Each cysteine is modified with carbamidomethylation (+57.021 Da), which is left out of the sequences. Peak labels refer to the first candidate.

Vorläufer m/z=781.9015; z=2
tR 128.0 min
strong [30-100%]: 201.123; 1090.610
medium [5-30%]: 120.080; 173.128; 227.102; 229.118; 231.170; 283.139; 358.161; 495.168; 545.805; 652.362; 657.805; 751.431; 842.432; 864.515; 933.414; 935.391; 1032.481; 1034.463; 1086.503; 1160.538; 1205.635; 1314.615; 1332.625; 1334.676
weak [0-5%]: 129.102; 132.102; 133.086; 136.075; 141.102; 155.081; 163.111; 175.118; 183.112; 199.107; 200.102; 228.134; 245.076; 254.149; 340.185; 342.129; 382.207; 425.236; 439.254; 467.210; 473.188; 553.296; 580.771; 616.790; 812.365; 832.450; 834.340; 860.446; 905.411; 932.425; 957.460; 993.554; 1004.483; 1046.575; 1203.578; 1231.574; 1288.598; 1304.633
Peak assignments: none
Best hit: no confident match
Neutral mass: 1561.788 Da

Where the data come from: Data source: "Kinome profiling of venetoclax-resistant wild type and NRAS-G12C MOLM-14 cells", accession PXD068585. The specimen is from Homo sapiens. Experimental condition: strain: MOLM-14; material: cells; genotype: NRAS G12C; extract: multiplexed kinase inhibitor bead enrichment. Cleavage enzyme: trypsin. MS instrument: Q Exactive HF | fragmentation: HCD.